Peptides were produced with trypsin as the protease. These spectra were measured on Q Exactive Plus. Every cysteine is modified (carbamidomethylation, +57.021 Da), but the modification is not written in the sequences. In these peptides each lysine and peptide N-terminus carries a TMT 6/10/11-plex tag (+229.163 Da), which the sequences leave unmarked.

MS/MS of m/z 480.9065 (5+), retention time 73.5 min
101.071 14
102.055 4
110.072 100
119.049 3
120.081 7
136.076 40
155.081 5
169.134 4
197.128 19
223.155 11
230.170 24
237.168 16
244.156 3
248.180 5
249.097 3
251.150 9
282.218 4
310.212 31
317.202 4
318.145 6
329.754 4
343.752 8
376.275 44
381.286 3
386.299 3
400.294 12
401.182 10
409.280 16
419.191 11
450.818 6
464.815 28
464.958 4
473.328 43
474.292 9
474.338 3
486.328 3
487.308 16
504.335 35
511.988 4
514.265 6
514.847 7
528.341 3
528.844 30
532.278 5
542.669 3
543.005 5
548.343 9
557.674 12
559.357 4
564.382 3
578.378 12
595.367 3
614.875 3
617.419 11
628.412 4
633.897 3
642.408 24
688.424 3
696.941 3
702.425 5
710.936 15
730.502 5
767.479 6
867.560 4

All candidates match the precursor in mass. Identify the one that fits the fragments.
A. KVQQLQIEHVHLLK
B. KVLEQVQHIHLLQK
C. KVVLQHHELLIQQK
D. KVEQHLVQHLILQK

Pick B, KVLEQVQHIHLLQK.

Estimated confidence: almost certain, 99%
Peaks accounted for: immonium Q 101.071, immonium E 102.055, immonium H 110.072, int. HI-CO 223.155, intact tag 230.170, y2-NH3++ 244.156, int. HI 251.150, b2++ 343.752, y1 376.275, b3++ 400.294, b4++ 464.815, b8+++ 474.292, y2-NH3 487.308, y2 504.335, b9+++ 511.988, b5++ 528.844, b10+++ 557.674, y7++ 559.357, b6++ 578.378, b11+++ 595.367, y8-NH3++ 614.875, y3 617.419, b7-NH3++ 633.897, b7++ 642.408, b8-NH3++ 702.425, b8++ 710.936, y4 730.502, b9++ 767.479, y5 867.560